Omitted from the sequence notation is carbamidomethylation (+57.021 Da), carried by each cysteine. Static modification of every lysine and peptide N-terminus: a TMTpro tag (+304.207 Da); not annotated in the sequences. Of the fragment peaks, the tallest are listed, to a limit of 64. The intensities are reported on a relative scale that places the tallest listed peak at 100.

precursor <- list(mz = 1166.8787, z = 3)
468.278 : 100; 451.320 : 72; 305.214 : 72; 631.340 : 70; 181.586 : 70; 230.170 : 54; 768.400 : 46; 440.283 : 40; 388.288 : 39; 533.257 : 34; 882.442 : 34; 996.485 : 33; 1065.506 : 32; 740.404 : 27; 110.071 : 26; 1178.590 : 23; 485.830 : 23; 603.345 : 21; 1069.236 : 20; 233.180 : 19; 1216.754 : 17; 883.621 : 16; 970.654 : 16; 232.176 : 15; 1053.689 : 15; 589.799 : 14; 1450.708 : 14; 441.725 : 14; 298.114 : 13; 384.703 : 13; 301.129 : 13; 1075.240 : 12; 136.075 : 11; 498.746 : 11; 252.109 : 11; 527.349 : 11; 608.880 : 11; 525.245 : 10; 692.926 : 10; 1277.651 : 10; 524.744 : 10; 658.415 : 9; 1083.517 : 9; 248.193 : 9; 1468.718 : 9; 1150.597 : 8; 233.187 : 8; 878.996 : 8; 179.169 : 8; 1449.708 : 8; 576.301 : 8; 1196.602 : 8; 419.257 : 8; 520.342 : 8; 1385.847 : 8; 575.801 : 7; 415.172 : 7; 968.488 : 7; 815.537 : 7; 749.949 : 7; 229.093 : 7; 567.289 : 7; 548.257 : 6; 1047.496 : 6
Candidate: YYHNNS(+79.97)IVGDQENS(+79.97)VYT(+79.97)SKK
ID confidence: 0.95
Chemical formula: C126[13C]21H230N31[15N]6O54P3
Calculated mass: 3497.6128 Da
Error: +0.4 ppm
Matched intensity: 68%
Source protein: Uncharacterized protein (PF3D7_1227700, Q8I5E1)
Protein positions: 652-671
Species: Plasmodium falciparum
Neutral mass: 3497.614 Da
Order not shown by the fragments: S6-T17
Explained peaks: b1 468.278; y1 451.320; cleaved tag 305.214; b2 631.340; b3 768.400; a1 440.283; b6-98^2 533.257; b4 882.442; b5 996.485; b6-98 1065.506; a3 740.404; immonium H 110.071; b7-98 1178.590; y3^2 485.830; a2 603.345; y5-98 1216.754; y2 883.621; y3 970.654; y4-98 1053.689; b7-98^2 589.799; b4^2 441.725; b3^2 384.703; internal-YH 301.129; immonium Y 136.075; b5^2 498.746; internal-HN 252.109; y4-98^2 527.349; y5-98^2 608.880; b8-98 1277.651; y6-98^2 658.415; b10-98 1449.708; internal-SK 520.342; internal-YHN 415.172; a5 968.488; internal-NN 229.093

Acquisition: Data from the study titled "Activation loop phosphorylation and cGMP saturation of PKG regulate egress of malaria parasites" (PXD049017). Origin (species): Plasmodium falciparum 3D7. The proteins had been digested by trypsin. Instrument: Orbitrap Eclipse, HCD.